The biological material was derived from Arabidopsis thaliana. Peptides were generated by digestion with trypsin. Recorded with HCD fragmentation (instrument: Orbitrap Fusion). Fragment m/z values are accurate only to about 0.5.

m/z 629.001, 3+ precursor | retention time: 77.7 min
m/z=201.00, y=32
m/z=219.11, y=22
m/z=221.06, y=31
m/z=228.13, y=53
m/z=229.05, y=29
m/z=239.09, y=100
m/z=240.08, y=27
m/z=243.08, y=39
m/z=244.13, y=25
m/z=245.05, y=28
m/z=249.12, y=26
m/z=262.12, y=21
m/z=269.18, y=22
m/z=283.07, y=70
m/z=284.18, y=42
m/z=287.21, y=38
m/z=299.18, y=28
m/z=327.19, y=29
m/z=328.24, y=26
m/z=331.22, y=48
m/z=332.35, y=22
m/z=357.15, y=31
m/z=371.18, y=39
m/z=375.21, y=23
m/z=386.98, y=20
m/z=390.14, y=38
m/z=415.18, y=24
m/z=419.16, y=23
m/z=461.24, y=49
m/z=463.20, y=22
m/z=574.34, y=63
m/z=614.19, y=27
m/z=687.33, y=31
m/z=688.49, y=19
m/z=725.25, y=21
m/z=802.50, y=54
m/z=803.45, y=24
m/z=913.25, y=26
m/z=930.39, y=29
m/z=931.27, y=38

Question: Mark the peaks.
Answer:
mz,ion
262.12,y2 +DK
390.14,y4 +GA
461.24,y5 +A
574.34,y6 +I
687.33,y7 +L
802.50,y8 +D
930.39,y9 +Q
228.13,b2 +NL
299.18,b3 +A
614.19,b6 +LSD
245.05,y2-NH3
803.45,y8+i

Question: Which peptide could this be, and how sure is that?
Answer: NLALSDVELQDLIAGADK
Probability: 0.99
Other candidates: -

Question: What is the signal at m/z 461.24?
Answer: Identity of m/z 461.24: y5 - the last 5 residues (AGADK), charge 1+.

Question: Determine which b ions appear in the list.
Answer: b2, b3 and b6.

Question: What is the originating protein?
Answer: Thylakoid lumenal 19 kDa protein, chloroplastic (At3g63540, P82658), residues 143 to 160; number of other genes with the same peptide: 1.